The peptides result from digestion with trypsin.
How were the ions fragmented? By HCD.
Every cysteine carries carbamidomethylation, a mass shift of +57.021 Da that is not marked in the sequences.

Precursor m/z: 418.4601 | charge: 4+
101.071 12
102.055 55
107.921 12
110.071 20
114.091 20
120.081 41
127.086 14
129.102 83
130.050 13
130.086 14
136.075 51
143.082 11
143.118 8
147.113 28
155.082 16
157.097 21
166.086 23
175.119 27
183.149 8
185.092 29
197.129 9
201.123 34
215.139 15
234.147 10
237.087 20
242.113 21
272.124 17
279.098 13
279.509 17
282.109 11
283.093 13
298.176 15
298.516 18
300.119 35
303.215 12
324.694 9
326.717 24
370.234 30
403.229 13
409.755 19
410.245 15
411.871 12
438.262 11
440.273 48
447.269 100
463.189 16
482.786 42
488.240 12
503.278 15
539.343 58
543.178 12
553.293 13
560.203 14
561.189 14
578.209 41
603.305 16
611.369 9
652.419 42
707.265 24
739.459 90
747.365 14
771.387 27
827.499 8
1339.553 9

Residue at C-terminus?
Lysine, i.e. K.

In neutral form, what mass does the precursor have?
1669.811 Da, obtained as 4 × (m/z − 1.00728).

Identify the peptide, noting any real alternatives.
(+42.01)-QEYDEAGPSIVHRK (99%)

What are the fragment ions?
101.071 -> Imm-Q, 102.055 -> Imm-E, 110.071 -> Imm-H, 127.086 -> internal GP-CO, 129.102 -> y1-H2O, 130.086 -> y1-NH3, 136.075 -> Imm-Y, 143.082 -> a1, 147.113 -> y1, 155.082 -> internal GP, 157.097 -> internal PS-CO, 185.092 -> internal PS, 201.123 -> internal SI, 242.113 -> internal GPS, 272.124 -> a2, 279.098 -> internal YD, 279.509 -> y7^3+, 282.109 -> b2-H2O, 283.093 -> b2-NH3, 298.176 -> internal PSI, 298.516 -> y8^3+, 300.119 -> b2, 303.215 -> y2, 326.717 -> y5^2+, 370.234 -> y6^2+, 409.755 -> y7-H2O^2+, 410.245 -> y7-NH3^2+, 438.262 -> y8-H2O^2+, 440.273 -> y3, 447.269 -> y8^2+, 463.189 -> b3, 482.786 -> y9^2+, 539.343 -> y4, 560.203 -> b4-H2O, 561.189 -> b4-NH3, 578.209 -> b4, 652.419 -> y5, 739.459 -> y6

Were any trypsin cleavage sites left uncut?
Yes, 1: after R13.

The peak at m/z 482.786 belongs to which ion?
Assignment for m/z 482.786: y9^2+, i.e. the last 9 residues (AGPSIVHRK), charge 2+.

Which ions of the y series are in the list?
y1, y2, y3, y4, y5, y6, y7, y8 and y9.